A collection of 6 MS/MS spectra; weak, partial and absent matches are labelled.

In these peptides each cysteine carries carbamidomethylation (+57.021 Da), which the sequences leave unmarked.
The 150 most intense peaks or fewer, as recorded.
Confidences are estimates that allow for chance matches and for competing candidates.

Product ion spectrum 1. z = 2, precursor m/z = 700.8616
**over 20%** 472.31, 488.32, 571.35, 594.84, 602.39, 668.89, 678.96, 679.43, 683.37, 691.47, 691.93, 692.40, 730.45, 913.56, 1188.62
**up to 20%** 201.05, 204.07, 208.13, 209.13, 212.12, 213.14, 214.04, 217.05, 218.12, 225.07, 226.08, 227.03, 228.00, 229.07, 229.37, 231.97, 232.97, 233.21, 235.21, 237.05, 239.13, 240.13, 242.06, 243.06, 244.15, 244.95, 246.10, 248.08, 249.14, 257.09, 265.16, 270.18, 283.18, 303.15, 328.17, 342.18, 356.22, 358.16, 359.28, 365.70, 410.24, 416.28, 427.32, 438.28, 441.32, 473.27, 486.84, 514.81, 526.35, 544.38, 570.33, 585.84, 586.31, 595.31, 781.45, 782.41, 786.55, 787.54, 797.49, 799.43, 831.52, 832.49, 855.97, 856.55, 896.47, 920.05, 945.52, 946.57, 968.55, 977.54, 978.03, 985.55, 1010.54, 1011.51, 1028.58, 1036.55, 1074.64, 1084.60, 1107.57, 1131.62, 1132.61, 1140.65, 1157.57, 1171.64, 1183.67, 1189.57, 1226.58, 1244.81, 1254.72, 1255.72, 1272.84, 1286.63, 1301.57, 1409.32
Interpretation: IVGGQ(+0.98)NTQNPFPK, 0.55 or IVGGQN(+0.98)TQNPFPK, 0.45
The site of the modification is ambiguous.
Protein: Probable periplasmic serine endoprotease DegP-like (BAE27_11610, A0A1E7YVL6)
Protein positions: 84-96
Neutral mass: 1399.709 Da
Fragment ions for the first candidate: 213.14 [b2], 244.15 [y2], 365.70 [y6(2+)], 416.28 [y7(2+)], 438.28 [b5-H2O], 488.32 [y4], 570.33 [b6], 585.84 [y11-H2O(2+)], 594.84 [y11(2+)], 602.39 [y5], 691.93 [parent-H2O(2+)], 730.45 [y6], 781.45 [b8-H2O], 799.43 [b8], 831.52 [y7], 832.49 [y7+i], 896.47 [b9-NH3], 913.56 [b9], 945.52 [y8], 1010.54 [b10], 1074.64 [y9], 1131.62 [y10], 1132.61 [y10+i], 1140.65 [b11-NH3], 1157.57 [b11], 1171.64 [y11-NH3], 1188.62 [y11], 1189.57 [y11+i], 1226.58 [a12], 1254.72 [b12], 1255.72 [b12+i]

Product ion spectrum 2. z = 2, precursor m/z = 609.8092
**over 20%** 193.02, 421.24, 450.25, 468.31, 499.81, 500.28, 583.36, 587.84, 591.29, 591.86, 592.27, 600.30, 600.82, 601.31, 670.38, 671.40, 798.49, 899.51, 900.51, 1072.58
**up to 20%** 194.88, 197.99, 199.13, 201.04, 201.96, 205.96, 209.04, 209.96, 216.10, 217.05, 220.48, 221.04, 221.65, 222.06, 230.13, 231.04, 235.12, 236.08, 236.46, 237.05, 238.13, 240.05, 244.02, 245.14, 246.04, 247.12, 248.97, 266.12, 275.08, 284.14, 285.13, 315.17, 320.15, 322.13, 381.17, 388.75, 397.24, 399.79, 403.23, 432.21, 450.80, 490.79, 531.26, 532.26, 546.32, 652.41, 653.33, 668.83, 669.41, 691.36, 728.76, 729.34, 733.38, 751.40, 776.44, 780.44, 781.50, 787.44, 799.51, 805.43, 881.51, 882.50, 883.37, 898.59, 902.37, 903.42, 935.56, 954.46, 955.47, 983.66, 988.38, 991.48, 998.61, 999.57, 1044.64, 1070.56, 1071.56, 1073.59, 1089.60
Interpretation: GYVTQSN(+0.98)ALHK, 0.99
Molecular formula: C53H83N15O18
Matched intensity: 63%
Neutral mass: 1217.604 Da
Fragment ions: 193.02 [a2], 221.04 [b2], 266.12 [y2-H2O], 284.14 [y2], 320.15 [b3], 397.24 [y3], 399.79 [y7(2+)], 403.23 [b4-H2O], 421.24 [b4], 450.25 [y8(2+) or y4-H2O], 468.31 [y4], 490.79 [y9-H2O(2+)], 499.81 [y9(2+)], 531.26 [b5-H2O], 583.36 [y5], 600.82 [parent-H2O(2+)], 652.41 [y6-H2O], 670.38 [y6], 671.40 [y6+i], 733.38 [b7-H2O], 751.40 [b7], 780.44 [y7-H2O], 781.50 [y7-NH3], 798.49 [y7], 799.51 [y7+i], 805.43 [b8-NH3], 881.51 [y8-H2O], 899.51 [y8], 900.51 [y8+i], 935.56 [b9], 998.61 [y9], 999.57 [y9+i], 1072.58 [b10], 1073.59 [b10+i]

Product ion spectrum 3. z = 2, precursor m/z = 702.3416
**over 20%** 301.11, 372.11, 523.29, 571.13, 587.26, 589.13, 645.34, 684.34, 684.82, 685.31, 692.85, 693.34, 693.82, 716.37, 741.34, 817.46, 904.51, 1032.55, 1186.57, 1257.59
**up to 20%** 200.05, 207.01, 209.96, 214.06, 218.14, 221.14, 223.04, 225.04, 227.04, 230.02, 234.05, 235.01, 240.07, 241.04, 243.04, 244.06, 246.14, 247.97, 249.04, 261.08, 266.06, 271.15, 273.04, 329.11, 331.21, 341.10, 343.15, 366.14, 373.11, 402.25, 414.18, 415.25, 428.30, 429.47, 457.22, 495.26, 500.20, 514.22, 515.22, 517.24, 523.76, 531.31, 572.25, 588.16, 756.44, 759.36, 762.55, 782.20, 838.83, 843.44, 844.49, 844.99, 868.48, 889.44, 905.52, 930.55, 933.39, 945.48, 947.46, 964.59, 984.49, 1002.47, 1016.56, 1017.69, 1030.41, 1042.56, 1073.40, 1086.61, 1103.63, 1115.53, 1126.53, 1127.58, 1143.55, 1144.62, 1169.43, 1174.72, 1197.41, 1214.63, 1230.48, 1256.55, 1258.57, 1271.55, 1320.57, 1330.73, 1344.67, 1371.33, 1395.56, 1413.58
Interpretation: (+43.01)-ADAAQSTANEALAK, 0.85 or anything else, 0.15
Molecular formula: C56H94N18O24
Matched intensity: 51%
Protein: Lipoprotein (BAE27_07900, A0A1E7YZ59)
Protein positions: 35-48
Neutral mass: 1402.669 Da
Fragment ions: 218.14 [y2], 230.02 [b2], 273.04 [a3], 301.11 [b3], 331.21 [y3], 372.11 [b4], 373.11 [b4+i], 402.25 [y4], 500.20 [b5], 514.22 [y5-NH3], 531.31 [y5], 587.26 [b6], 588.16 [b6+i], 645.34 [y6], 693.34 [parent-H2O(2+)], 716.37 [y7], 741.34 [b8-H2O], 759.36 [b8], 817.46 [y8], 904.51 [y9], 905.52 [y9+i], 984.49 [b10-H2O], 1002.47 [b10], 1032.55 [y10], 1073.40 [b11], 1086.61 [y11-NH3], 1103.63 [y11], 1169.43 [b12-NH3], 1174.72 [y12], 1186.57 [b12], 1257.59 [b13], 1258.57 [b13+i]

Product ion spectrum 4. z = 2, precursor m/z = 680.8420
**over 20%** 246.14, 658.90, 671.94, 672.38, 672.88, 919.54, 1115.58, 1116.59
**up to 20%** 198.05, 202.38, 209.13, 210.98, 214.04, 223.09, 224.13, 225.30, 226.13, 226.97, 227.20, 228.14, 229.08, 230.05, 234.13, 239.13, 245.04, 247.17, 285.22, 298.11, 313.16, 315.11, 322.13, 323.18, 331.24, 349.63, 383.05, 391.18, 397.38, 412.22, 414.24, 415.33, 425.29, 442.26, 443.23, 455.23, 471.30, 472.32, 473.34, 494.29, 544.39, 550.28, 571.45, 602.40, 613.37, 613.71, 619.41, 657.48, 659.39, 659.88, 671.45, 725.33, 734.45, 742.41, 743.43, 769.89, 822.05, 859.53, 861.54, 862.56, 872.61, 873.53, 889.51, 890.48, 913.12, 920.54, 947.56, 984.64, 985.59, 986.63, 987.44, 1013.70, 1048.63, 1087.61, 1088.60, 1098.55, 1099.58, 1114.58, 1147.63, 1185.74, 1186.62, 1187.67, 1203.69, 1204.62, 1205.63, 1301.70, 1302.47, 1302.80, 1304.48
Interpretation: RGVQ(+0.98)WNFPEAR, 0.99
Molecular formula: C61H89N19O17
Matched intensity: 57%
Protein: TetH (tetH, A4ZV25)
Protein positions: 102-112
Neutral mass: 1359.669 Da
Fragment ions: 246.14 [y2], 313.16 [b3], 414.24 [a4], 425.29 [b4-NH3], 442.26 [b4], 443.23 [b4+i], 455.23 [y4-NH3], 472.32 [y4], 473.34 [y4+i], 602.40 [y5-NH3], 619.41 [y5], 671.94 [parent-H2O(2+)], 742.41 [b6], 743.43 [b6+i], 861.54 [a7], 889.51 [b7], 890.48 [b7+i], 919.54 [y7], 920.54 [y7+i], 1048.63 [y8], 1087.61 [a9], 1098.55 [b9-NH3], 1099.58 [b9-NH3+i], 1115.58 [b9], 1116.59 [b9+i], 1147.63 [y9], 1186.62 [b10], 1204.62 [y10], 1205.63 [y10+i]

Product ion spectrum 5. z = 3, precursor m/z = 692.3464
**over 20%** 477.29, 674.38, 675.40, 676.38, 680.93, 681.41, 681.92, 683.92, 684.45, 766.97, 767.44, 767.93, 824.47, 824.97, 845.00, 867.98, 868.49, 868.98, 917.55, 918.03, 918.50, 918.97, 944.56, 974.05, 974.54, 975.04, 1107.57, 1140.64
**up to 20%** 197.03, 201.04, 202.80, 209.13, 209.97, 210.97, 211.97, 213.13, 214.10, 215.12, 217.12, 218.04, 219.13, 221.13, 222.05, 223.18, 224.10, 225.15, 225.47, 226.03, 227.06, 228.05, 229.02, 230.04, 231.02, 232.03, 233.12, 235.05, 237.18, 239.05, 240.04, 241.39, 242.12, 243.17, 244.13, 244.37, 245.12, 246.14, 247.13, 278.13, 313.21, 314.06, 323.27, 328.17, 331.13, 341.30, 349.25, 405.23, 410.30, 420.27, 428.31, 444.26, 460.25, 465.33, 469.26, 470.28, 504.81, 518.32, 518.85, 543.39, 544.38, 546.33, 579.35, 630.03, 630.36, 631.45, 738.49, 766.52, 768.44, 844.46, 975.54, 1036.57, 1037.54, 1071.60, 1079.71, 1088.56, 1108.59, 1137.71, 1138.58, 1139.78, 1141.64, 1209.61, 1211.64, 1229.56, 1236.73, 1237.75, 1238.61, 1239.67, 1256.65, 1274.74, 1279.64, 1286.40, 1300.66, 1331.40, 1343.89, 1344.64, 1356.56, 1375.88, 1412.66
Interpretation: KIVSDGN(+0.98)GMNAWVAWRNR, 0.80 or KIVSDGNGMN(+0.98)AWVAWRNR, 0.05
The site of the modification is ambiguous.
Protein: Lysozyme C (LYZ, P00698)
Protein positions: 115-132
Neutral mass: 2074.017 Da
Fragment ions for the first candidate: 224.10 [b2-H2O], 242.12 [b2], 313.21 [a3], 323.27 [b3-H2O], 341.30 [b3], 410.30 [b4-H2O], 428.31 [b4], 543.39 [b5], 544.38 [b5+i], 631.45 [y4], 680.93 [y11(2+)], 684.45 [y5-H2O], 738.49 [y12(2+)], 766.97 [y13(2+)], 824.47 [y14(2+)], 867.98 [y15(2+)], 917.55 [y16(2+)], 974.05 [y17(2+)], 1088.56 [b11]

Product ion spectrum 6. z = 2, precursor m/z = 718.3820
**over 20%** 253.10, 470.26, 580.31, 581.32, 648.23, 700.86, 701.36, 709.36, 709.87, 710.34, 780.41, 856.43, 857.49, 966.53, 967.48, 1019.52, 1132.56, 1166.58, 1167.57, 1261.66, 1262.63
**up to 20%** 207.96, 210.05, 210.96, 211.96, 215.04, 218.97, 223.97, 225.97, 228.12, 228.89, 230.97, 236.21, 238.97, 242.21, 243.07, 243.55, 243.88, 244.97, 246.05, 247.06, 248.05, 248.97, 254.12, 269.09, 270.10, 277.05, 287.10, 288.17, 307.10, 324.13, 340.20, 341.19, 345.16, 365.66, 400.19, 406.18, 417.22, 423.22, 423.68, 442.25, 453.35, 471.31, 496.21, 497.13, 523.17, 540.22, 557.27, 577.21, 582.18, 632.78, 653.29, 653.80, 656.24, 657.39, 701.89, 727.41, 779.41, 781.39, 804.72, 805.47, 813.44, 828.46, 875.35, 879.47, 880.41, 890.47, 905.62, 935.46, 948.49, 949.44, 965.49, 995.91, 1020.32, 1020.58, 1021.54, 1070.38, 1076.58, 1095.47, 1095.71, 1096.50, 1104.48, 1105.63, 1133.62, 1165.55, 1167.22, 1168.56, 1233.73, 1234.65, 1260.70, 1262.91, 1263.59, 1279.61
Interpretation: LRAESVAQ(+0.98)YLER, 0.99
Molecular formula: C62H102N18O21
Matched intensity: 61%
Neutral mass: 1434.749 Da
Fragment ions: 242.21 [a2], 253.10 [b2-NH3], 270.10 [b2], 287.10 [y2-NH3], 324.13 [b3-NH3], 341.19 [b3], 400.19 [y3-NH3], 417.22 [y3], 442.25 [a4], 453.35 [b4-NH3], 470.26 [b4], 471.31 [b4+i], 540.22 [b5-NH3], 557.27 [b5], 580.31 [y4], 581.32 [y4+i], 656.24 [b6], 709.87 [parent-H2O(2+)], 727.41 [b7], 780.41 [y6], 781.39 [y6+i], 828.46 [a8], 856.43 [b8], 857.49 [b8+i], 879.47 [y7], 880.41 [y7+i], 948.49 [y8-H2O], 949.44 [y8-NH3], 966.53 [y8], 967.48 [y8+i], 1019.52 [b9], 1020.32 [b9+i], 1095.47 [y9], 1132.56 [b10], 1133.62 [b10+i], 1166.58 [y10], 1261.66 [b11], 1262.63 [b11+i]

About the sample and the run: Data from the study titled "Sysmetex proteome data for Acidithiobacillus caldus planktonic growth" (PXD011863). This sample is of Acidithiobacillus caldus origin. Proteolysis: trypsin. MS used: LTQ Orbitrap Elite. Expect fragment mass errors of up to 0.5 m/z.